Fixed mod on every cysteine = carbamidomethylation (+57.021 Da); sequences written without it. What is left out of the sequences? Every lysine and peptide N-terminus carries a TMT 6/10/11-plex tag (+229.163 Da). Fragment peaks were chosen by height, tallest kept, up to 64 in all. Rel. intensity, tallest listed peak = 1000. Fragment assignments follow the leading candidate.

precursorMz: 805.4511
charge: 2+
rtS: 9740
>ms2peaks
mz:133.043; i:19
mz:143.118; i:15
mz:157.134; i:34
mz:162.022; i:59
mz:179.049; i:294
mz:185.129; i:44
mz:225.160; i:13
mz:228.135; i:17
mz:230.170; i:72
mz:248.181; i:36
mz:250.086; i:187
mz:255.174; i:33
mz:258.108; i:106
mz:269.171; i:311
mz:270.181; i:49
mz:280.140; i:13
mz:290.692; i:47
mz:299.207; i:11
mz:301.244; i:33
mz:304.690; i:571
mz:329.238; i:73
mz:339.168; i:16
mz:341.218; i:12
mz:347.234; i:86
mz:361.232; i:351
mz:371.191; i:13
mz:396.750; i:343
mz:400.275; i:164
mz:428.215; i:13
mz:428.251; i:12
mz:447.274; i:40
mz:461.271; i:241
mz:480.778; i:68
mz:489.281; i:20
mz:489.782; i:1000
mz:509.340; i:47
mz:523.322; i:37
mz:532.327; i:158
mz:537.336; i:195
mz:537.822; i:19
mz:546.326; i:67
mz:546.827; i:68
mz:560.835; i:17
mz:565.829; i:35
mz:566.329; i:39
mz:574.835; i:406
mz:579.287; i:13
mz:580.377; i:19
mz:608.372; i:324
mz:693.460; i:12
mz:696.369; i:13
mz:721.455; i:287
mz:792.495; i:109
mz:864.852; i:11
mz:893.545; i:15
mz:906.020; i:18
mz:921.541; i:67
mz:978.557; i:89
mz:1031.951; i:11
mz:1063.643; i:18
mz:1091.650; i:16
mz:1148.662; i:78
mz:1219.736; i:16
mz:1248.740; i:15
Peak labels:
179.049	y(1) +C
250.086	y(2) +A
329.238	b(1) +V
400.275	b(2) +A
537.336	b(3) +H
608.372	b(4) +A
721.455	b(5) +L
792.495	b(6) +A
921.541	b(7) +E
461.271	b(7)^2+
978.557	b(8) +G
489.782	b(8)^2+
1091.650	b(9) +L
546.326	b(9)^2+
1148.662	b(10) +G
574.835	b(10)^2+
480.778	b(8)-H2O^2+
565.829	b(10)-H2O^2+
301.244	a(1)
509.340	a(3)
580.377	a(4)
693.460	a(5)
893.545	a(7)
1063.643	a(9)
157.134	int AL-CO
185.129	int AL
228.135	int GLG
258.108	int AEG
270.181	int LGV
280.140	int AHA
341.218	int GVIA
371.191	int LAEG
133.043	imm C(cam)
230.170	tag ion
546.827	b(9)^2+ M+1
566.329	b(10)-H2O^2+ M+1
Match: VAHALAEGLGVIAC (secure)
PTMs: only the fixed ones
Chemical formula: C68[13C]4H121N18[15N]O20S
Precursor mass error: +1.0 ppm
Share of listed intensity explained: 65%
Bond coverage: 12 of 13
From protein: Triosephosphate isomerase (TPI1, P60174)
Protein positions: 114-127
Species: Homo sapiens
Measured neutral mass: 1608.888 Da
Peptide ends: one end was not made by the enzyme

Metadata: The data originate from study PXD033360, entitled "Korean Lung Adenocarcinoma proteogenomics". The biological source of the sample is Homo sapiens. For digestion, trypsin was used. The instrument was Q Exactive, and the fragmentation method was HCD.